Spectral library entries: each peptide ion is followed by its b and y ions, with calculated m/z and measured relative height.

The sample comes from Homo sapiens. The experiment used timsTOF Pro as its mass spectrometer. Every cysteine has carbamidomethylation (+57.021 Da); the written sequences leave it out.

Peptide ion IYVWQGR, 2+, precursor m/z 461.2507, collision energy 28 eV
277.155 32 b2+
360.199 29 y3+
546.278 50 y4+
645.347 100 y5+
808.410 54 y6+

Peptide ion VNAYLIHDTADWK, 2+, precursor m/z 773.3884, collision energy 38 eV
214.119 35 b2+
333.192 65 y2+
448.219 100 y3+
561.303 58 b5+
620.304 29 y5+
674.387 44 b6+
735.331 63 y6+
811.446 24 b7+
872.390 50 y7+
926.473 32 b8+
985.474 28 y8+
1098.558 31 y9+
1213.585 71 b11+
1261.621 19 y10+

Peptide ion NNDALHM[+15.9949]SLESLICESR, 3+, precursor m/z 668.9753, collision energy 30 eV
551.224 49 y4+
664.308 49 y5+
795.884 82 y13++
864.424 100 y7+
993.467 80 y8+
1193.583 33 y10+

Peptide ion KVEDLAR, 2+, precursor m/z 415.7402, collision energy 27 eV
246.156 100 y2+
359.240 40 y3+
472.240 52 b4+
474.267 49 y4+
603.310 63 y5+
702.378 36 y6+

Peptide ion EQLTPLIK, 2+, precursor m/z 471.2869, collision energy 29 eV
258.108 75 b2+
260.197 60 y2+
373.281 90 y3+
470.334 100 y4+
472.240 88 b4+
571.381 82 y5+
684.465 64 y6+
812.524 20 y7+

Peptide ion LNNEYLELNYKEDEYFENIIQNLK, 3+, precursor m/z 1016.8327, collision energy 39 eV
228.134 100 b2+
342.177 23 b3+
471.220 63 b4+
486.280 89 y8++
502.298 61 y4+
615.382 69 y5+
634.283 90 b5+
842.509 87 y7+
876.410 65 b7+
971.552 10 y8+
989.494 53 b8+
1030.502 56 y16++
1087.044 8 y17++
1118.620 86 y9+
1151.566 49 y18++
1161.016 34 b18++
1208.108 49 y19++
1266.600 22 b10+
1411.182 43 y22++

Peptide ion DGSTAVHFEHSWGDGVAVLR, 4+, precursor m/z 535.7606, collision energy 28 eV
288.203 80 y2+
387.271 100 y3+
432.173 51 b5+
458.309 54 y4+
557.377 54 y5+
598.812 45 y11++
614.398 50 y6+
677.794 64 b12++
706.305 84 b13++
736.868 81 y13++
786.447 20 y8+
815.368 33 b8+
841.863 43 b16++
944.411 28 b9+
972.526 77 y9+
1081.470 31 b10+